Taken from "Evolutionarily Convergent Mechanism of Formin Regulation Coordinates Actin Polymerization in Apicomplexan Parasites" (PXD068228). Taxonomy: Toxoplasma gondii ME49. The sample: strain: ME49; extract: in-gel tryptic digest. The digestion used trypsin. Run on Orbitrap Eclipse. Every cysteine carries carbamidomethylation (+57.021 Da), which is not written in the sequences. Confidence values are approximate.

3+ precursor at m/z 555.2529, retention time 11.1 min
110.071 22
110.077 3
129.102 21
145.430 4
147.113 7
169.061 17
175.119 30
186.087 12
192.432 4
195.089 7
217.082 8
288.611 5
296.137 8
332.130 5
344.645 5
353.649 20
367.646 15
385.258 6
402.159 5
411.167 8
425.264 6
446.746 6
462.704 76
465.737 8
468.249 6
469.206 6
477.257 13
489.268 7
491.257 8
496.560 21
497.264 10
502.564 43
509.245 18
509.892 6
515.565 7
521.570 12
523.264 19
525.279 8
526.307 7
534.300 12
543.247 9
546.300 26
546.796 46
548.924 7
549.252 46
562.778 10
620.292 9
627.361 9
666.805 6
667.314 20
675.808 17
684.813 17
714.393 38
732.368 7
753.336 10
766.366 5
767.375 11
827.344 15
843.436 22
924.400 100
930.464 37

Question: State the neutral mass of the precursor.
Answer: Evaluating 3 × (m/z − 1.00728) gives 1662.737 Da.

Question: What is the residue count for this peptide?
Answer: Peptide length = 15 residues.

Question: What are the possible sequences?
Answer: {"TGHEDGHSESTTHLR": "99%"}

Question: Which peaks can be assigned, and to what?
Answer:
| m/z | ion |
|---|---|
| 110.071 | imm(H) |
| 175.119 | y1 |
| 296.137 | b3 |
| 367.646 | b7++ |
| 402.159 | b8-H2O++ |
| 411.167 | b8++ |
| 425.264 | y3 |
| 465.737 | y8++ |
| 502.564 | y13+++ |
| 521.570 | y14+++ |
| 526.307 | y4 |
| 549.252 | parent-H2O+++ |
| 562.778 | y10++ |
| 620.292 | y11++ |
| 627.361 | y5 |
| 675.808 | y12-H2O++ |
| 684.813 | y12++ |
| 714.393 | y6 |
| 753.336 | y13++ |
| 843.436 | y7 |
| 930.464 | y8 |